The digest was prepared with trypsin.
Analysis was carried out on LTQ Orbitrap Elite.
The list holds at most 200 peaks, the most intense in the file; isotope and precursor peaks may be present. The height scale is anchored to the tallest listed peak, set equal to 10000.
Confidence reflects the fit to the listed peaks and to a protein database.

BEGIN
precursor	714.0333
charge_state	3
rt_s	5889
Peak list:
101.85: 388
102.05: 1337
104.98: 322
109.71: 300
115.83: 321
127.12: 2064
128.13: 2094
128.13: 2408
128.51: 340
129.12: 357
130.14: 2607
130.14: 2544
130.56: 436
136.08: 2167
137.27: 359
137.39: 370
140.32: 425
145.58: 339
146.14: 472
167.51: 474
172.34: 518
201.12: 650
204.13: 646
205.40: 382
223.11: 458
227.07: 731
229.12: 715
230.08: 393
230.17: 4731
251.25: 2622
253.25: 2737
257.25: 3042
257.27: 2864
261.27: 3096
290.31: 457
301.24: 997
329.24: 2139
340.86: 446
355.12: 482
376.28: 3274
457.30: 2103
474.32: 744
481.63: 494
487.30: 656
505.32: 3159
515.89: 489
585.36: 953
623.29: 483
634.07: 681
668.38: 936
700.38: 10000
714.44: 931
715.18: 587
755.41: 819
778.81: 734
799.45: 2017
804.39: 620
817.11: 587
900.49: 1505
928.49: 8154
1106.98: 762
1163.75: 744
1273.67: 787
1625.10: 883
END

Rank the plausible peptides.
(tmt)-VQQDVEVEDNSYEK(tmt), very high

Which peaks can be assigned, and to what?
102.05 is imm. E, 127.12 is tag reporter, 128.13 is tag reporter, 128.13 is tag reporter, 130.14 is tag reporter, 130.14 is tag reporter, 136.08 is imm. Y, 201.12 is int(VE-CO), 229.12 is int(VE), 230.08 is int(DN), 230.17 is cleaved tag, 301.24 is a1, 329.24 is b1, 376.28 is y1, 457.30 is b2, 487.30 is y2-H2O, 505.32 is y2, 585.36 is b3, 668.38 is y3, 700.38 is b4, 755.41 is y4, 799.45 is b5, 900.49 is a6, 928.49 is b6

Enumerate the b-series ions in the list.
b1, b2, b3, b4, b5 and b6.